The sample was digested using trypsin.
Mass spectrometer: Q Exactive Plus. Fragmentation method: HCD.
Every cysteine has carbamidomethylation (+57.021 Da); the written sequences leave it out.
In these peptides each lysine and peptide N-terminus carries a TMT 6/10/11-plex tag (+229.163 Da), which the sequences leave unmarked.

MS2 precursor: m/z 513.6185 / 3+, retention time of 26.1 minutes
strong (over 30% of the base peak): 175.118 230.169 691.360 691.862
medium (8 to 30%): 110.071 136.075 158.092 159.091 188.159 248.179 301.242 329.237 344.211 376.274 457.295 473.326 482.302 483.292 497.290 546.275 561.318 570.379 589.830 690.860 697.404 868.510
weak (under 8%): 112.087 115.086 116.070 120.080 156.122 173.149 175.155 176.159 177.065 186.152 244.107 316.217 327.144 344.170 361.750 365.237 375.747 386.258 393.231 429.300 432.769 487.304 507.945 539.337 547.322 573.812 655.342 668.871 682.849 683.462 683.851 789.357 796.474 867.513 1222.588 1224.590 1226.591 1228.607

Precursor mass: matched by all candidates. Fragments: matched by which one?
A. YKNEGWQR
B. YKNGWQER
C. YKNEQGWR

Candidate C: YKNEQGWR.

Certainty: firm, 99%
Fragment ions:
mz,ion
230.169,whole tag
175.118,y1
159.091,imm(W)
589.830,b6^2+
497.290,b4^2+
158.092,y1-NH3
546.275,y4
561.318,b5^2+
136.075,imm(Y)
573.812,y7^2+
507.945,p-NH3^3+
112.087,imm(R-NH3)
432.769,b3^2+
365.237,a1
393.231,b1
375.747,b2^2+
344.170,y2-NH3
789.357,y6